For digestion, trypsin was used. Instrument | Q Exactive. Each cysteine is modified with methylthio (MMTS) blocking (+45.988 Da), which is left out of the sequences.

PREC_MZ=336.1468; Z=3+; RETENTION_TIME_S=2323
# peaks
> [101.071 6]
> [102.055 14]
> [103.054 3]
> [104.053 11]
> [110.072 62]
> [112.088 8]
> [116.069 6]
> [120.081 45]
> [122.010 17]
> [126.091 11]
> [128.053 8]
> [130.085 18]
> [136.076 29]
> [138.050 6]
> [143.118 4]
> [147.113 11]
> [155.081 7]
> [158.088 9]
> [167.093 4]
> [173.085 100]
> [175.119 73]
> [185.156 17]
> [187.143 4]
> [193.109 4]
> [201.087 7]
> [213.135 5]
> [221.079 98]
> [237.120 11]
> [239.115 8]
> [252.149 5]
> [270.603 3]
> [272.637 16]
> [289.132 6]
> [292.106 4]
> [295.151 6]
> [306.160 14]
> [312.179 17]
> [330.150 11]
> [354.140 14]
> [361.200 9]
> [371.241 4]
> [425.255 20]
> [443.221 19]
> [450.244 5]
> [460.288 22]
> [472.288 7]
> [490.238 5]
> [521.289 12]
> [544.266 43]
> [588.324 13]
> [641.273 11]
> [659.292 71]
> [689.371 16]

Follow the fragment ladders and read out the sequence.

The precursor at m/z 336.1468, charge 3+, has a neutral mass of 1005.419 Da.

y ladder, read from the C-terminal end, beginning with water plus a proton (19.018):
y1 175.119: +156.101 = R
y2 306.160: +131.041 = M
y3 443.221: +137.061 = H
y4 544.266: +101.045 = T
y5 659.292: +115.026 = D
Intact peptide (MH+) less the final y ion: 347.13 = a gap, left open

These steps get as far as {347.13}DTHMR, leaving the gaps open.

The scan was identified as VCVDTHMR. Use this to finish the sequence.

347.13 = VC[Methylthio]V (calculated 347.134)
The peptide's calculated mass is 1005.419 Da.

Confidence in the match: 99%
Explained peaks:
104.053,immonium M
110.072,immonium H
112.088,immonium R-NH3
175.119,y(1)
221.079,a(2)
239.115,int TH
272.637,y(4)²⁺
289.132,y(2)-NH3
306.160,y(2)
330.150,y(5)²⁺
354.140,int DTH
443.221,y(3)
544.266,y(4)
659.292,y(5)